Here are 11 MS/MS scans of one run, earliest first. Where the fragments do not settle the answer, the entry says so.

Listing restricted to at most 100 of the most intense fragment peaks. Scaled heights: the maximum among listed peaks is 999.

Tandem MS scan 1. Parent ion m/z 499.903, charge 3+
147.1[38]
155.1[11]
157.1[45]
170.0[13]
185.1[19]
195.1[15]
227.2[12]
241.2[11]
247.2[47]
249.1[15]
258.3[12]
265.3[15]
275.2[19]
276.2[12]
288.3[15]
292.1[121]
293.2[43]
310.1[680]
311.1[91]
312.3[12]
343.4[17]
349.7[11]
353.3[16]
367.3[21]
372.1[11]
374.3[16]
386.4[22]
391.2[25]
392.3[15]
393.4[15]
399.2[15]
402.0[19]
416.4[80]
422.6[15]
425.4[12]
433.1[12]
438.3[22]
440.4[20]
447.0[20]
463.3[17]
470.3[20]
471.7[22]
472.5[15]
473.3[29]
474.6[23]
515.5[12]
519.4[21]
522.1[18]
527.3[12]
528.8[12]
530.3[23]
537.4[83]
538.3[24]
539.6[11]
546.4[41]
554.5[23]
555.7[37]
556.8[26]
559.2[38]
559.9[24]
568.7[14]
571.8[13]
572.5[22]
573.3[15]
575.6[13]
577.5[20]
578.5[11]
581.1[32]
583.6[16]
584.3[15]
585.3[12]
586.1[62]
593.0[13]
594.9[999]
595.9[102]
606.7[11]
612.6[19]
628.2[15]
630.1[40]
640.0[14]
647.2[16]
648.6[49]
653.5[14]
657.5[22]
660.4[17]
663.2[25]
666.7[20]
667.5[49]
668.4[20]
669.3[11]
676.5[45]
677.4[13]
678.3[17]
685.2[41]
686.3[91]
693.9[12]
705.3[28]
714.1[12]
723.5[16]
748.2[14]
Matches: no reliable match

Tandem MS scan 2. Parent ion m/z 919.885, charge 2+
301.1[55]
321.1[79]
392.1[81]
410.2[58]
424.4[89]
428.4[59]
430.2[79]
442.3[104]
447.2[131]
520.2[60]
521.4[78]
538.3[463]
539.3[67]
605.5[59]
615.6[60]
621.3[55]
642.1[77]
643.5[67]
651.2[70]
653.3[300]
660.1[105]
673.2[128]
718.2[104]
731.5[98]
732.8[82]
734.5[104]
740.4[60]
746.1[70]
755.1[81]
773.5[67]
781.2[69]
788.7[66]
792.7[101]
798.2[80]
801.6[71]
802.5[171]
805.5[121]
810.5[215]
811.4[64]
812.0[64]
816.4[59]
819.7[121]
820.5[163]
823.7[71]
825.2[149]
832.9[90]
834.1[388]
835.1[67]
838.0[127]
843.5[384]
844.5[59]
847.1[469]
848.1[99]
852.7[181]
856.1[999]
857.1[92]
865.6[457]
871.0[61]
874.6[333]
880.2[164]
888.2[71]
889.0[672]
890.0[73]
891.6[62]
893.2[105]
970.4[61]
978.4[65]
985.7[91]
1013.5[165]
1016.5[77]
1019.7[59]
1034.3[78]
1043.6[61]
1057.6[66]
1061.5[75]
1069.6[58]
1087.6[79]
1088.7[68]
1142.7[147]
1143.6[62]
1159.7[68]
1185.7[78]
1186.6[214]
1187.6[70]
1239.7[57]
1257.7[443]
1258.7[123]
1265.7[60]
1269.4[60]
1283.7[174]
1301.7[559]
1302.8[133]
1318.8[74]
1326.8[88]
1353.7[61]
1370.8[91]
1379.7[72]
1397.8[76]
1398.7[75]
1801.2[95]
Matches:
- LAKEYEATLEDC[Carbamidomethyl]C[Carbamidomethyl]AK + a calcium ion in place of two protons (+37.947 Da) (site open) (prob. 0.90)
Fragment assignments: 1301.7 [b11]; 847.1 [b14(2+)]; 538.3 [y4]; 653.3 [y5]; 1186.6 [b10]; 1283.7 [b11-H2O]; 1302.8 [b11 iso1]; 805.5 [b7]; 734.5 [b6]; 442.3 [b4]; 731.5 [b12(2+)]; 424.4 [b4-H2O]; 1087.6 [y9-H2O]; 1016.5 [y8-H2O]; 1379.7 [y11-H2O]; 1187.6 [b10 iso1]; 1088.7 [y9-H2O iso1]; 539.3 [y4 iso1]; 520.2 [y4-H2O]; 1019.7 [b9]

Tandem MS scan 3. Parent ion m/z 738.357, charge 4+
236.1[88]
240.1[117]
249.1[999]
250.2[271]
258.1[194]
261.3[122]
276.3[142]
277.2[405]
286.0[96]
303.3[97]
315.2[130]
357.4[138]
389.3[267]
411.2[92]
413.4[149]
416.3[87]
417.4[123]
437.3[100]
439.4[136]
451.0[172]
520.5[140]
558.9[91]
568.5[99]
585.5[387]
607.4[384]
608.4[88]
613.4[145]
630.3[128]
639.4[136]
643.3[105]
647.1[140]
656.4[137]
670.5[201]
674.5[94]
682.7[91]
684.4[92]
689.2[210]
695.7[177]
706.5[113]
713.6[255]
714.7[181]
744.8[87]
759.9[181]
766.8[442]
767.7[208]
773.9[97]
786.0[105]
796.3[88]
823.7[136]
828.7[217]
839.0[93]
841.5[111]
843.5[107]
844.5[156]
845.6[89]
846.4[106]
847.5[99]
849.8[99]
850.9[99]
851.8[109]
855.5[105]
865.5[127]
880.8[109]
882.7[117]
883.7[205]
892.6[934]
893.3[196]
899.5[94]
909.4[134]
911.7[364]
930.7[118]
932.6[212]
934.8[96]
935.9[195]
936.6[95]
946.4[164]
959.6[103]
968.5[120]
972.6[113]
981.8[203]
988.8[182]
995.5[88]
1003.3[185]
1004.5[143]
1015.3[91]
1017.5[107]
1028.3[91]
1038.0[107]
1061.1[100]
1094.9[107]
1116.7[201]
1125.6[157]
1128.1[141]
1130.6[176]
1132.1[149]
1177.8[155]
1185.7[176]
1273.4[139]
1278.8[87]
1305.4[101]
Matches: unidentified

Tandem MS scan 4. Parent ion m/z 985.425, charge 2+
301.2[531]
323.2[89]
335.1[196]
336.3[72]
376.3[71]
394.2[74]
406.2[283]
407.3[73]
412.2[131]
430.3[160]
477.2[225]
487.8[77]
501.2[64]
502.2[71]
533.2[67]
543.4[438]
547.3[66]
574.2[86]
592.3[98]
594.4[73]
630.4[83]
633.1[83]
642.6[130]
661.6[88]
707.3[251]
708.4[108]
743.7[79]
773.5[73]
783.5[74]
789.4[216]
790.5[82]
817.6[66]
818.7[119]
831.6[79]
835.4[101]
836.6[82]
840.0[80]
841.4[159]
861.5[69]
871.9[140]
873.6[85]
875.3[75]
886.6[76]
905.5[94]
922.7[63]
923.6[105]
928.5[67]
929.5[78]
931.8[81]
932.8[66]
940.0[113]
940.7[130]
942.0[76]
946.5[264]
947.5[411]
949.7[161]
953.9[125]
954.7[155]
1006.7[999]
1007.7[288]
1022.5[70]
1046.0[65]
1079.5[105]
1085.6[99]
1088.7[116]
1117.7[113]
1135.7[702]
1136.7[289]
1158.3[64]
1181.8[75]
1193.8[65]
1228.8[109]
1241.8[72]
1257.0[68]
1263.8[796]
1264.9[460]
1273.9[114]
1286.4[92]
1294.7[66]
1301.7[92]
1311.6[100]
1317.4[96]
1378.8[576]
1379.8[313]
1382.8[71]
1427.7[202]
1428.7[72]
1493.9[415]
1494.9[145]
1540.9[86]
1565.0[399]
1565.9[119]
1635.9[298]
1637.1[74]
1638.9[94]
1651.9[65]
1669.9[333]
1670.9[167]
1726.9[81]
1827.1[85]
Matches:
- C[Propionamide]C[Carbamidomethyl]AADDKEGC[Carbamidomethyl]FVLEGPK (prob. 0.90)
Elemental formula: C81H128N22O29S3
Fragment assignments: 1006.7 [y9]; 1263.8 [y11]; 1135.7 [y10]; 1378.8 [y12]; 301.2 [y3]; 1264.9 [y11 iso1]; 543.4 [y5]; 1493.9 [y13]; 947.5 [b8-NH3]; 1565.0 [y14]; 1669.9 [b14]; 1379.8 [y12 iso1]; 1635.9 [y15]; 1136.7 [y10 iso1]; 1007.7 [y9 iso1]; 406.2 [b3]; 946.5 [b8-H2O]; 707.3 [b6]; 477.2 [b4]; 789.4 [y7]; 1427.7 [b12]; 335.1 [b2]; 1670.9 [b14 iso1]; 949.7 [y8]; 430.3 [y4]; 1494.9 [y13 iso1]; 642.6 [y6]; 818.7 [y15(2+)]; 1565.9 [y14 iso1]; 1117.7 [y10-H2O]; 708.4 [b6 iso1]; 835.4 [b7]; 1311.6 [b11-NH3]; 592.3 [b5]; 574.2 [b5-H2O]; 790.5 [y7 iso1]; 1726.9 [b15]; 1637.1 [y15 iso1]; 407.3 [b3 iso1]; 1428.7 [b12 iso1]; 1651.9 [b14-H2O]

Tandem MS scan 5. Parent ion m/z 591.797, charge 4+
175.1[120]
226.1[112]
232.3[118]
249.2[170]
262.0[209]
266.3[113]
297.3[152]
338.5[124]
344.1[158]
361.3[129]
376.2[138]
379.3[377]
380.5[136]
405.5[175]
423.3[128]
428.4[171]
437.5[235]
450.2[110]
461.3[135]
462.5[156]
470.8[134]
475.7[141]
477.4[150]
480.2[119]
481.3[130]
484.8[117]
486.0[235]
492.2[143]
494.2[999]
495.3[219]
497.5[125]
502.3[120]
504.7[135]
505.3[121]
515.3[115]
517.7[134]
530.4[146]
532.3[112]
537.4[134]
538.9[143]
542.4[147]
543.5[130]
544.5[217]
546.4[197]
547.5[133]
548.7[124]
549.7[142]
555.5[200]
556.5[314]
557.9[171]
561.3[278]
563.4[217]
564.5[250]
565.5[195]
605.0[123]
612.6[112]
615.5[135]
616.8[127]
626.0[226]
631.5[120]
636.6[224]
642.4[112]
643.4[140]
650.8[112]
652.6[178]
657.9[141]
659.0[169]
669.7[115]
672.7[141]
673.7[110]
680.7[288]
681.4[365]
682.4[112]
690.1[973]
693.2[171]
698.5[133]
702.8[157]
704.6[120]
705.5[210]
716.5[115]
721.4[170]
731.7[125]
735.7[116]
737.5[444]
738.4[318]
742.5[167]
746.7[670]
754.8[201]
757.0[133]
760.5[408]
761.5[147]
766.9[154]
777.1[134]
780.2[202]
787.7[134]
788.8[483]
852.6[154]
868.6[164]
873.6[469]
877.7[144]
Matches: unassigned

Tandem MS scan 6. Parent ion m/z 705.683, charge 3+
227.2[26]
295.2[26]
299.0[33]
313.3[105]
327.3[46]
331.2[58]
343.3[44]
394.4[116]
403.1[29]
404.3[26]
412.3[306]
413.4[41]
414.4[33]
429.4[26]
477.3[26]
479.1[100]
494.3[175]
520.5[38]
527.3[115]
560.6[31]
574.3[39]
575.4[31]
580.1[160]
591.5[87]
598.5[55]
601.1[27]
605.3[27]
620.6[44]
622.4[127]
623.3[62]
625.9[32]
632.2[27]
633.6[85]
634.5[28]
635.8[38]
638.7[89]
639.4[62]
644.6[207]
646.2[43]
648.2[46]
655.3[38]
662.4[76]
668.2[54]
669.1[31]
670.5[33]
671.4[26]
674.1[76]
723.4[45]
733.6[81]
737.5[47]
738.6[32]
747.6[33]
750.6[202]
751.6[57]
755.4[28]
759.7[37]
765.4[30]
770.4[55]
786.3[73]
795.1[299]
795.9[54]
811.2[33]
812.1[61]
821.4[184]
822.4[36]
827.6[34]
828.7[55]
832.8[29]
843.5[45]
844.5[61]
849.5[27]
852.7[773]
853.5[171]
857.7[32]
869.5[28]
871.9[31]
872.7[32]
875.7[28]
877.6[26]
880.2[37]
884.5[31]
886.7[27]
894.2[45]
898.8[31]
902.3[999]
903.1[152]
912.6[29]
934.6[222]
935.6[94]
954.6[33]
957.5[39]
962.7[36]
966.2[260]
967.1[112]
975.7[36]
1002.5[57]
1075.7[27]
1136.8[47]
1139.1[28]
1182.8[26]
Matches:
- LAKVDATEESDLAQQYGVR and a sodium ion in place of a proton (+21.982 Da), position not fixed by the fragments (prob. 0.90)
Fragment assignments: 902.3 [y16(2+)]; 852.7 [y15(2+)]; 412.3 [b4]; 795.1 [y14(2+)]; 966.2 [y17(2+)]; 934.6 [y8]; 644.6 [y11(2+) or y17(3+)]; 750.6 [y6 or y13-H2O(2+)]; 821.4 [y7]; 494.3 [y4]; 580.1 [y10(2+)]; 622.4 [y5]; 394.4 [b4-H2O]; 527.3 [b5]; 313.3 [b3]; 479.1 [b9(2+)]; 935.6 [y8 iso1]; 591.5 [b11(2+)]; 623.3 [y5 iso1]; 331.2 [y3]; 598.5 [b6]; 413.4 [b4 iso1]; 957.5 [b9]; 822.4 [y7 iso1]; 295.2 [b3-H2O]

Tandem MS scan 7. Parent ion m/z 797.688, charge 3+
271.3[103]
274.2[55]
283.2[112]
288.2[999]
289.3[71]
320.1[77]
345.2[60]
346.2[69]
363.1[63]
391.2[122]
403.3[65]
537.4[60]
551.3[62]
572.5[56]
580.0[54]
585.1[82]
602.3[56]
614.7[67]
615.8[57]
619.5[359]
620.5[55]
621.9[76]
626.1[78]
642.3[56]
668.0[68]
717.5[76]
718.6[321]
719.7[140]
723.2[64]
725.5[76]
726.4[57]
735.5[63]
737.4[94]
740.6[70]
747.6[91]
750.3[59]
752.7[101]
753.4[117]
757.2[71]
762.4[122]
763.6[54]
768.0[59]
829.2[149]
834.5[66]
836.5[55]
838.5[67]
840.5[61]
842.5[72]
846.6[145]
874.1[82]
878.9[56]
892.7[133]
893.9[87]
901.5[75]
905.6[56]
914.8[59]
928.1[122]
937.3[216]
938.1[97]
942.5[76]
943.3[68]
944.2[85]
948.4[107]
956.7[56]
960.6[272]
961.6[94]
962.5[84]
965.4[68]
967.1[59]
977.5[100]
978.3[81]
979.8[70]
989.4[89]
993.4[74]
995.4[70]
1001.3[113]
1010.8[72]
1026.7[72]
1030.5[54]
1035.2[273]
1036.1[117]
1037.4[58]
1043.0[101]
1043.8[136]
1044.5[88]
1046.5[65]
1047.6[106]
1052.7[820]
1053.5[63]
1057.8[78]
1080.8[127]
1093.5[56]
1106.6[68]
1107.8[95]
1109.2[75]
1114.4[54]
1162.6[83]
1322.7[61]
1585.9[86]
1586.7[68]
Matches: no reliable match

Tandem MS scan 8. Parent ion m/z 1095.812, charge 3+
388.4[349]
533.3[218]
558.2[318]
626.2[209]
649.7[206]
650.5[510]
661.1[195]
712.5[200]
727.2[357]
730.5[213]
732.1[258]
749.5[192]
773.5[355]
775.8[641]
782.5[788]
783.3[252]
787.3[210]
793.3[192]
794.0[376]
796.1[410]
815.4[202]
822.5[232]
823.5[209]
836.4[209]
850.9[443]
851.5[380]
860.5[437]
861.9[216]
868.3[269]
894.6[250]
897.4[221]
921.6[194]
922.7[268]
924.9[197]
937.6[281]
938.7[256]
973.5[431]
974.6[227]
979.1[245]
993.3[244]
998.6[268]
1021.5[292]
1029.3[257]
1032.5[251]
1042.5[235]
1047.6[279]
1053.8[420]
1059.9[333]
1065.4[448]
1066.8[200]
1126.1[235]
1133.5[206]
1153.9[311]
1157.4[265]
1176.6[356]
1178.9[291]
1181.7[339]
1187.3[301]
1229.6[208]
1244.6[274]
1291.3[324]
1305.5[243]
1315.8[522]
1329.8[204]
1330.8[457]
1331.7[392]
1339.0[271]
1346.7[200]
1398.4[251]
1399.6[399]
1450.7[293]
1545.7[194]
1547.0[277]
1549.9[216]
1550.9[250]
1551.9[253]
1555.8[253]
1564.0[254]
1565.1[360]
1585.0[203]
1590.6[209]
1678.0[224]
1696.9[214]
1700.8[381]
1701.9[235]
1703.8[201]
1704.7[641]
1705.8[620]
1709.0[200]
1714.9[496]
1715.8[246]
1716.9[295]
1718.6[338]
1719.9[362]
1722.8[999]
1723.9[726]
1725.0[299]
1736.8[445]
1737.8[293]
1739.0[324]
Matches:
- EYEATLEDC[Carbamidomethyl]C[Carbamidomethyl]AKEDPHAC[Carbamidomethyl]YATVFDKLK with a sodium ion in place of a proton (+21.982 Da); the site is not settled (prob. 0.90)
Fragment assignments: 775.8 [y13(2+)]; 1315.8 [y11]; 650.5 [y5]; 1736.8 [b14]; 973.5 [b8]; 727.2 [y12(2+)]; 388.4 [y3]; 1737.8 [b14 iso1]; 1021.5 [b17(2+)]; 1244.6 [y10]; 1157.4 [y19(2+)]; 1550.9 [y13 iso1]; 974.6 [b8 iso1]; 897.4 [y15(2+)]; 1549.9 [y13]; 836.4 [b7]; 1133.5 [b9]; 1346.7 [y22(2+)]; 921.6 [y8]; 749.5 [y6]

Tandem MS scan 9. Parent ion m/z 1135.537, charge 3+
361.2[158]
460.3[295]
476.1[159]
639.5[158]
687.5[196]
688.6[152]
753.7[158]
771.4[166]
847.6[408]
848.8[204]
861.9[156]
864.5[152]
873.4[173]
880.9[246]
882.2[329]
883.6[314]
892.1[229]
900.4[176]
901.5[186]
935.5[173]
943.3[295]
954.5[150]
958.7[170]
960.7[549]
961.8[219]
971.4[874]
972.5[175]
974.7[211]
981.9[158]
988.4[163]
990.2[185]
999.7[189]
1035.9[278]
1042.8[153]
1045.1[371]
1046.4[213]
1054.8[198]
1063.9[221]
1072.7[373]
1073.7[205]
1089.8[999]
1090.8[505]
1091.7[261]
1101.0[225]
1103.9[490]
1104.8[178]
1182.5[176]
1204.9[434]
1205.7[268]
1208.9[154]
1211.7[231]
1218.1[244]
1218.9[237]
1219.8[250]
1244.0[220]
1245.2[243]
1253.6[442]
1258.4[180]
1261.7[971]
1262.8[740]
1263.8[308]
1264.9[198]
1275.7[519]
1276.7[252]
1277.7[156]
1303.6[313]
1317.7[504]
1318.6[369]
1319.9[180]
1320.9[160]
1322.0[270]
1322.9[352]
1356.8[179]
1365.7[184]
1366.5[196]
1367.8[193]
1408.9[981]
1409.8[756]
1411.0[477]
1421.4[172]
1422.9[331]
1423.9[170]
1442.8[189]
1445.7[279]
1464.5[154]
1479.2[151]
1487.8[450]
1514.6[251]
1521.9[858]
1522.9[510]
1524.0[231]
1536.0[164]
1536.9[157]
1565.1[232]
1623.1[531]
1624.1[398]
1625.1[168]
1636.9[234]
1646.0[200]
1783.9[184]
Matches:
- TC[Carbamidomethyl]VADESHAGC[Propionamide]DKSLHTLFGDELC[Carbamidomethyl]KVATLR (prob. 0.70)
- other (prob. 0.30)
Fragment assignments: 1089.8 [y9]; 1408.9 [y12]; 1261.7 [y11]; 971.4 [b9]; 1521.9 [y13]; 1409.8 [y12 iso1]; 1262.8 [y11 iso1]; 960.7 [y8]; 1623.1 [y14]; 1090.8 [y9 iso1]; 1317.7 [b12]; 1253.6 [y22(2+)]; 1204.9 [y10]; 847.6 [y7]; 1624.1 [y14 iso1]; 1072.7 [b19(2+)]; 1318.6 [b12 iso1]; 460.3 [y4]; 1445.7 [b13]; 1322.0 [y23(2+)]; 1205.7 [y10 iso1]; 880.9 [y15(2+)]; 1218.1 [y21(2+)]; 892.1 [b16(2+)]; 1101.0 [b20(2+)]; 961.8 [y8 iso1]; 1646.0 [b15]; 687.5 [y6]; 990.2 [b18-H2O(2+)]; 1365.7 [y24(2+)]; 900.4 [b8]; 972.5 [b9 iso1]; 361.2 [b3]; 1464.5 [b26-H2O(2+)]

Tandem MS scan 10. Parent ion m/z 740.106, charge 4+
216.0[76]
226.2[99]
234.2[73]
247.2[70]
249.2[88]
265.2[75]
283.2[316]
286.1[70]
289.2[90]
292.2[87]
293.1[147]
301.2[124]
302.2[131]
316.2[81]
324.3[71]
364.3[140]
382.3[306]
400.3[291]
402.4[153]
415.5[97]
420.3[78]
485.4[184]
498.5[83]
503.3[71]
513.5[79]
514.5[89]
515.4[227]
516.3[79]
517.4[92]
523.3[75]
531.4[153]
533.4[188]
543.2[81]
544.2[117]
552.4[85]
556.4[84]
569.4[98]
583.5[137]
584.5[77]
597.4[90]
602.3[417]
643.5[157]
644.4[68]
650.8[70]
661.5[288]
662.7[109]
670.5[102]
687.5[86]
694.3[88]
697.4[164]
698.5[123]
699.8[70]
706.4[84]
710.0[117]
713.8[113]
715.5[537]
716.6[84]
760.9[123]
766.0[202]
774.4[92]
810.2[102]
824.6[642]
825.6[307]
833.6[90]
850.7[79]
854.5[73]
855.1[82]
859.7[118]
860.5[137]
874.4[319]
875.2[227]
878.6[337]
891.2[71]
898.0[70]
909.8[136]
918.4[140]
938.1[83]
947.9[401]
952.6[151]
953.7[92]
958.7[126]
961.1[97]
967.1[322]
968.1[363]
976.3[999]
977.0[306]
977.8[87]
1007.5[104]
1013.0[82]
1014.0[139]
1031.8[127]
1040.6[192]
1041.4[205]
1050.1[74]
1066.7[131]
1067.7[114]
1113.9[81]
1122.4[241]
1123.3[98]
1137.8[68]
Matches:
- GDKVMAIYEGFTVQNEANKYQLSVSK and a calcium ion in place of two protons (+37.947 Da), position not fixed by the fragments (prob. 0.90)
Fragment assignments: 976.3 [y17(2+)]; 824.6 [y7]; 715.5 [b7]; 602.3 [b6]; 947.9 [y16(2+)]; 878.6 [b8]; 283.2 [b3-H2O]; 825.6 [y7 iso1]; 382.3 [b4-H2O]; 400.3 [b4]; 661.5 [y6]; 515.4 [y5-H2O]; 1040.6 [y18(2+)]; 533.4 [y5]; 697.4 [b7-H2O or b13-H2O(2+)]; 643.5 [y6-H2O]; 531.4 [b5]; 402.4 [y4-H2O]; 952.6 [y8]; 860.5 [b8-H2O]; 1066.7 [y9]; 301.2 [b3]; 662.7 [y6 iso1]; 569.4 [y10(2+)]; 953.7 [y8 iso1]; 687.5 [a7]; 716.6 [b7 iso1]; 516.3 [y5-H2O iso1]; 420.3 [y4]; 234.2 [y2]; 503.3 [a5]; 1137.8 [y10]

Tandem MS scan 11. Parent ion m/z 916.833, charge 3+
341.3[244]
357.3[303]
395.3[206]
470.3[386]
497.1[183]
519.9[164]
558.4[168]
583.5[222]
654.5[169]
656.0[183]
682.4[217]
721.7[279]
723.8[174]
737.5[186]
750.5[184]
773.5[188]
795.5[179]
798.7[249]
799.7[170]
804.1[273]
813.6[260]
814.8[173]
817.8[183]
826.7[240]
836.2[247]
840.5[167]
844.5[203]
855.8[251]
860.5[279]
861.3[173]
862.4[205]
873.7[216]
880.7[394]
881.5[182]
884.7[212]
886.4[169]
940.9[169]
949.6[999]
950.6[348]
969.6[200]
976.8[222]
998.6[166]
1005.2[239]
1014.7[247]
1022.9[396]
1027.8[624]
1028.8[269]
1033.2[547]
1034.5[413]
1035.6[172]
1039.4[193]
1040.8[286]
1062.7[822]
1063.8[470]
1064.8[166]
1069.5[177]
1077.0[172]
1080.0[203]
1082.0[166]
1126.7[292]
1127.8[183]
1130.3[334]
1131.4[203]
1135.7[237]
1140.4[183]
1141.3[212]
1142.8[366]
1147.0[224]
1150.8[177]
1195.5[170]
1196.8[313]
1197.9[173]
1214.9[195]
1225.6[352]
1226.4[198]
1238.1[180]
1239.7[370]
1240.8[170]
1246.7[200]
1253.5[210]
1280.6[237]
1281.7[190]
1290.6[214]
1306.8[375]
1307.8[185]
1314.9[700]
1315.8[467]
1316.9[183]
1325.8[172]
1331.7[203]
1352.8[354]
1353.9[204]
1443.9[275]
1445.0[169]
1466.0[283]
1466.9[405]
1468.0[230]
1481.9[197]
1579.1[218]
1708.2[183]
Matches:
- VAEGTQVLELPFKGDDITMVLILPK with a sodium ion in place of a proton (+21.982 Da); the site is not settled (prob. 0.90)
Fragment assignments: 949.6 [b9]; 1062.7 [b10]; 1314.9 [y12]; 1027.8 [y9]; 1063.8 [b10 iso1]; 1315.8 [y12 iso1]; 470.3 [y4]; 1306.8 [b12]; 1142.8 [y10]; 1225.6 [y22(2+)]; 950.6 [b9 iso1]; 1196.8 [y21(2+) or b22(2+)]; 357.3 [b4]; 804.1 [b15(2+)]; 1028.8 [y9 iso1]; 813.6 [y7]; 583.5 [y5]; 1253.5 [b23(2+)]; 844.5 [y15(2+)]; 737.5 [b14-H2O(2+)]; 1307.8 [b12 iso1]; 1140.4 [b21(2+)]; 558.4 [a6]

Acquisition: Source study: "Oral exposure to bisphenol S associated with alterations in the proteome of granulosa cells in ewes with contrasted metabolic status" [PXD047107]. Biological source: Ovis aries. Granulosa cells lysed in SDS buffer; 50 µg protein run on SDS-PAGE, cut into 4 strips, in-gel reduced, alkylated, trypsin digested, C18 cleaned; nanoLC (C18, 90 min gradient) on LTQ Orbitrap Velos Pro, positive DDA top-20 CID. Recorded for this sample: strain: Ile-de-France; material: granulosa cells from preovulatory follicles; fraction: gel band 2. enzyme=trypsin. Instrument | LTQ Orbitrap Velos. Fragment masses are of low resolution, good to about 0.5 m/z.